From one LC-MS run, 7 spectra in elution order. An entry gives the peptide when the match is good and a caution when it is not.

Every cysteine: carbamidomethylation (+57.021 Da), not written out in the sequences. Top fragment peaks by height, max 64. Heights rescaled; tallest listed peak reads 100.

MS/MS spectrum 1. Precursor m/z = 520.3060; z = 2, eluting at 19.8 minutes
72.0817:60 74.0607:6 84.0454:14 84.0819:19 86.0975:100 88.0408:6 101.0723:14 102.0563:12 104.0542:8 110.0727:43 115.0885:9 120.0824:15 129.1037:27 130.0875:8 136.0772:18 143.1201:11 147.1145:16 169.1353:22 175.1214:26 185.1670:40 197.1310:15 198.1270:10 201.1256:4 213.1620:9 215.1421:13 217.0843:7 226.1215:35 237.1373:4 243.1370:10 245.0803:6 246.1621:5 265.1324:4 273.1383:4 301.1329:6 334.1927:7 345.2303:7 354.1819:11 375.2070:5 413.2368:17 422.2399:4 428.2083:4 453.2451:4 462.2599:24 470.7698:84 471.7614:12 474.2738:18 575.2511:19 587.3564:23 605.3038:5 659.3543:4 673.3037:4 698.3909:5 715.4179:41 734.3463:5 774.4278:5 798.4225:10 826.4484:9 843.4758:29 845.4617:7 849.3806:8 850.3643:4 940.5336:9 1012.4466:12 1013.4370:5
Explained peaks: 72.0817 is imm(V); 84.0454 is imm(E-H2O); 86.0975 is imm(L/I); 101.0723 is imm(Q); 102.0563 is imm(E); 169.1353 is a_2; 175.1214 is y_1; 197.1310 is b_2; 198.1270 is int. PQ-CO; 215.1421 is int. IE-CO; 226.1215 is int. PQ; 243.1370 is int. IE; 246.1621 is y_2; 345.2303 is y_3; 354.1819 is int. PQQ; 413.2368 is y_7-H2O++; 422.2399 is y_7++; 453.2451 is b_4; 462.2599 is y_8-NH3++; 470.7698 is y_8++; 474.2738 is y_4; 587.3564 is y_5; 698.3909 is y_6-NH3; 715.4179 is y_6; 826.4484 is y_7-NH3; 843.4758 is y_7; 940.5336 is y_8
Leading candidate: VPQQIEVAR, high
Precursor mass error: +14.7 ppm | Share of listed intensity explained: 62% | From protein: Far upstream element-binding protein 3 (FUBP3, Q96I24) | Residues: 410-418 | Measured neutral mass: 1038.597 Da

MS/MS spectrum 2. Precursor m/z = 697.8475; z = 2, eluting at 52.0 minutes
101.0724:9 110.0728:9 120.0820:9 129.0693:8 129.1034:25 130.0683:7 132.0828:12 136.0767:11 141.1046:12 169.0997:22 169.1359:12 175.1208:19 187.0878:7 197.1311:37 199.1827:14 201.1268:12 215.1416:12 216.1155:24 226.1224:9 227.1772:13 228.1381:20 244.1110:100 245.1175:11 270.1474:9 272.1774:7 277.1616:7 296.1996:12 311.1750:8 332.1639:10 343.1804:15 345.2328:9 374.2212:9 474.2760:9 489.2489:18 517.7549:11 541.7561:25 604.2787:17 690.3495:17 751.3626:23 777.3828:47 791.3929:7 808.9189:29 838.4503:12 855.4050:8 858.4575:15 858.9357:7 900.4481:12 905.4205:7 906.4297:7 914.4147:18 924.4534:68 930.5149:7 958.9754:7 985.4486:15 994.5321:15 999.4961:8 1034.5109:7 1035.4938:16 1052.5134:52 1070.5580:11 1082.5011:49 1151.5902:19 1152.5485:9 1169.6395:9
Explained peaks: 101.0724 is imm(Q); 120.0820 is imm(F); 175.1208 is y_1; 216.1155 is a_2; 244.1110 is b_2; 343.1804 is b_3; 345.2328 is y_3; 474.2760 is y_4; 517.7549 is y_9-H2O++; 690.3495 is y_6; 777.3828 is y_7; 924.4534 is y_8; 1034.5109 is y_9-H2O; 1035.4938 is y_9-NH3; 1052.5134 is y_9; 1151.5902 is y_10
Leading candidate: GWVQFSSEEGLR, high
Precursor mass error: +12.8 ppm | Share of listed intensity explained: 40% | From protein: SRA stem-loop-interacting RNA-binding protein, mitochondrial (SLIRP, Q9GZT3) | Residues: 63-74 | Measured neutral mass: 1393.680 Da

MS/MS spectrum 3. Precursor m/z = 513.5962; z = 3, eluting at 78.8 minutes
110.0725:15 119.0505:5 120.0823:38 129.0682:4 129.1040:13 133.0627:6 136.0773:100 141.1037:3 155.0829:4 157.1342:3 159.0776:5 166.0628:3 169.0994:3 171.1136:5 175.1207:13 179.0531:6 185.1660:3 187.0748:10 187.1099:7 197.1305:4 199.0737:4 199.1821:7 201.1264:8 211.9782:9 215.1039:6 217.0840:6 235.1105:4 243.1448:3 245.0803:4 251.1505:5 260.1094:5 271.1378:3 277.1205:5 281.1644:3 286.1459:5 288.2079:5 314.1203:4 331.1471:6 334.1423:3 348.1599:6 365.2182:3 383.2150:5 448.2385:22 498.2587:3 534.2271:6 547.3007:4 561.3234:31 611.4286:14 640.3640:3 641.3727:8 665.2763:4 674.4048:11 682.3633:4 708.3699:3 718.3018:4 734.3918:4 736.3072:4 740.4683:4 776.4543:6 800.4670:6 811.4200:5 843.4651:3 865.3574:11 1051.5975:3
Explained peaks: 120.0823 is imm(F); 175.1207 is y_1; 217.0840 is a_2; 245.0803 is b_2; 281.1644 is y_4++; 288.2079 is y_2; 448.2385 is y_3; 561.3234 is y_4; 674.4048 is y_5; 718.3018 is b_6-H2O; 736.3072 is b_6; 865.3574 is b_7
Leading candidate: DEDKFTEILCLR, high
Precursor mass error: +14.4 ppm | Share of listed intensity explained: 29% | From protein: Annexin A3 (ANXA3, P12429) | Residues: 193-204 | Measured neutral mass: 1537.767 Da

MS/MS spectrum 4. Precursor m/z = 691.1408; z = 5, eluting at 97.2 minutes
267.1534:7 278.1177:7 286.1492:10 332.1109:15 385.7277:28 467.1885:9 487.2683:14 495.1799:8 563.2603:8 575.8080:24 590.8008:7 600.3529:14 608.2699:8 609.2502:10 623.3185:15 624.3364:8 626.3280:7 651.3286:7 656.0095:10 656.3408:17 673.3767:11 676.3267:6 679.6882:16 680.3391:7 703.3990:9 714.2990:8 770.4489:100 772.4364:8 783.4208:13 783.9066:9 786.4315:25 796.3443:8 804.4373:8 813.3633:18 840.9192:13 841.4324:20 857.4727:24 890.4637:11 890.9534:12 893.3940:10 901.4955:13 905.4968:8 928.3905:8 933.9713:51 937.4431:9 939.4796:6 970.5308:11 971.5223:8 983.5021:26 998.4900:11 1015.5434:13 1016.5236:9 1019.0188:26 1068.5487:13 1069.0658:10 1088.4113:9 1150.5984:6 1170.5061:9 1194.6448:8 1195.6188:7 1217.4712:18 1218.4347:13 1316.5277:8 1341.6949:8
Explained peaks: 467.1885 is int. HDVN[+0.9840]; 487.2683 is y_4; 600.3529 is y_5; 656.0095 is y_17+++; 656.3408 is y_17+++ iso1; 679.6882 is y_18+++; 714.2990 is b_6; 783.4208 is y_13++; 786.4315 is y_6; 796.3443 is b_7-NH3; 813.3633 is b_7; 840.9192 is y_14++; 857.4727 is y_7; 890.4637 is y_15++; 928.3905 is b_8; 933.9713 is y_16++; 970.5308 is y_8; 983.5021 is y_17++; 1019.0188 is y_18++; 1068.5487 is y_19++; 1088.4113 is b_9; 1194.6448 is y_10; 1217.4712 is b_10; 1316.5277 is b_11; 1341.6949 is y_11
Leading candidate: ANEFHDVN[+0.9840]CEVVAVSVDSHFSHLAWINTPR, fairly high; AN[+0.9840]EFHDVNCEVVAVSVDSHFSHLAWINTPR, very low
Precursor mass error: +18.1 ppm | Share of listed intensity explained: 44% | From protein: Thioredoxin-dependent peroxide reductase, mitochondrial (PRDX3, P30048) | Residues: 119-148 | Measured neutral mass: 3450.668 Da

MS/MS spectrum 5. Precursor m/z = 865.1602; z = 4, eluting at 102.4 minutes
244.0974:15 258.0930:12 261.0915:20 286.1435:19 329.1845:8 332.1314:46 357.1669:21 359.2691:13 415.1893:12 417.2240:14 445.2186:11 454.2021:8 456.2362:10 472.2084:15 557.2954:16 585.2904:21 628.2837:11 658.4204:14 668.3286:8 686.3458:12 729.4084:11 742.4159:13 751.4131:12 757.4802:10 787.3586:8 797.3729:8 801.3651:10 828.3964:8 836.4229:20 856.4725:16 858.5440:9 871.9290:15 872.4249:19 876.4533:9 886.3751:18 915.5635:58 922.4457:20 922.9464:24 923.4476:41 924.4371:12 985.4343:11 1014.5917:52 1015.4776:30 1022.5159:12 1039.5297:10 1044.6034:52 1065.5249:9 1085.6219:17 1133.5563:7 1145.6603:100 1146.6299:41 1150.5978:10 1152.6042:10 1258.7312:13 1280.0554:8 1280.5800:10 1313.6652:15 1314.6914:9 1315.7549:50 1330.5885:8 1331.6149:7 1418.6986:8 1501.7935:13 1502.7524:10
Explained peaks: -
Leading candidate: unidentified
Measured neutral mass: 3456.612 Da

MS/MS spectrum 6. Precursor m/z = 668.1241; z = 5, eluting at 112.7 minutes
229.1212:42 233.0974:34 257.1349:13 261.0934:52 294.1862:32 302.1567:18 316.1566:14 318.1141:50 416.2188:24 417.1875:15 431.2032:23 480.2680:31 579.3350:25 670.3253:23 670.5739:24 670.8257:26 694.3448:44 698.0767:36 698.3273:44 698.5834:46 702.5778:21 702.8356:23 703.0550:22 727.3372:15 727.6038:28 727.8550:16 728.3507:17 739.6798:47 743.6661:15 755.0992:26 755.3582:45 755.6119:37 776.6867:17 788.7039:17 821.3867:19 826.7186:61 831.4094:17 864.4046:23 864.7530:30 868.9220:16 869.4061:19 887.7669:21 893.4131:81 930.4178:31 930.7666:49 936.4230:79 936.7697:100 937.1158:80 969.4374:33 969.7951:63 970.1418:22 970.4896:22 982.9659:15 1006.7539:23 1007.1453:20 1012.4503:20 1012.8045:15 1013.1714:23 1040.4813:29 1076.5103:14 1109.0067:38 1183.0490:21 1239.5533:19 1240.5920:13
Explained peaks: 727.8550 is y_13++; 728.3507 is y_13++ iso1; 1040.4813 is b_11; 1240.5920 is b_13
Leading candidate: TIGSTYMAASGVTPDVNTN[+0.9840]GFASSNKEDKSER selected as M+1, very low; TIGSTYMAASGVTPDVN[+0.9840]TNGFASSNKEDKSER selected as M+1, very low; TIGSTYMAASGVTPDVNTNGFASSN[+0.9840]KEDKSER selected as M+1, very low
Measured neutral mass: 3335.584 Da (M+1 peak)

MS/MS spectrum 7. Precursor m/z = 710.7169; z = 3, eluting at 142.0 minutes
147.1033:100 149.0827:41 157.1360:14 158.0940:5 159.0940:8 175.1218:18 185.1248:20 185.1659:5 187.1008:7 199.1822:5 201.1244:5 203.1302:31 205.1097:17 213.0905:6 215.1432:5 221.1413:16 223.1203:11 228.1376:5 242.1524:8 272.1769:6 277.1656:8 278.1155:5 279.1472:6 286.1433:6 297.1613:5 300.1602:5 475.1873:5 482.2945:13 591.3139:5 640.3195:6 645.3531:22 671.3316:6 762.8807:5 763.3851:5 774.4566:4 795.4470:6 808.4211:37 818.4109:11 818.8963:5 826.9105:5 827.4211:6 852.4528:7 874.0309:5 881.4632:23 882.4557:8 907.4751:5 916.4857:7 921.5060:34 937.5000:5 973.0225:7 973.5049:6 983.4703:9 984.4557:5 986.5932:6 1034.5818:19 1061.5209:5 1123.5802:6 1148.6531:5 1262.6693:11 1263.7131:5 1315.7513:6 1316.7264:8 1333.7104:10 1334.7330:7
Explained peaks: 158.0940 is y_1-NH3; 175.1218 is y_1; 300.1602 is int. LAD; 482.2945 is y_4; 645.3531 is y_5; 808.4211 is y_6; 921.5060 is y_7; 983.4703 is b_9; 1034.5818 is y_8; 1262.6693 is y_10; 1315.7513 is y_11-H2O; 1316.7264 is y_11-NH3; 1333.7104 is y_11
Leading candidate: TGYNFTLADILLYYGLHR, fairly high
Precursor mass error: +16.1 ppm | Share of listed intensity explained: 27% | From protein: Eukaryotic translation elongation factor 1 epsilon-1 (EEF1E1, O43324) | Residues: 109-126 | Measured neutral mass: 2129.129 Da

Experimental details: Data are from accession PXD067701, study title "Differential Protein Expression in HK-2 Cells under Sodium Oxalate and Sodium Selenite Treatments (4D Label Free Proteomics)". This sample is of Homo sapiens origin. The sample: strain: HK-2; material: cells; treatment: sodium oxalate. Protein cleavage by trypsin. Instrument and fragmentation method: Q Exactive, HCD.